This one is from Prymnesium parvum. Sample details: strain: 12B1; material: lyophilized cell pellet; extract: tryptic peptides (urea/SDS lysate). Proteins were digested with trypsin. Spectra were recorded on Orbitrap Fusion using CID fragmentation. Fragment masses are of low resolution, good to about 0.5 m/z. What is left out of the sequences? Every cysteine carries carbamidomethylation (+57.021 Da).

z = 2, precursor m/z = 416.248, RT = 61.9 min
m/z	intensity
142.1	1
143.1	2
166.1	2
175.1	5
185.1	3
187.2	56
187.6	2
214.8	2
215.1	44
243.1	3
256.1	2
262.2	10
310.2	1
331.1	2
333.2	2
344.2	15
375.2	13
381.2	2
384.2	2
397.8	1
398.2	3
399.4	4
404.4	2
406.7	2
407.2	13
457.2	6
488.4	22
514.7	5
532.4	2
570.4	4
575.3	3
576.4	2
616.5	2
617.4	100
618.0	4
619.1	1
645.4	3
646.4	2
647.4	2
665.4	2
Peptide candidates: {"TLELLSR": "99%"}
Formula: C36H66N10O12
Calculated mass: 830.4862 Da
Share of listed intensity explained: 81%
Observed mass: 830.481 Da
Order not fixed by the main ion series: T1-L2
Explained peaks: y1 (175.1); y2 (262.2); y3 (375.2); y4 (488.4); y5 (617.4); b2 (215.1); b3 (344.2); b4 (457.2); b5 (570.4); a2 (187.2); precursor-18^2+ (407.2)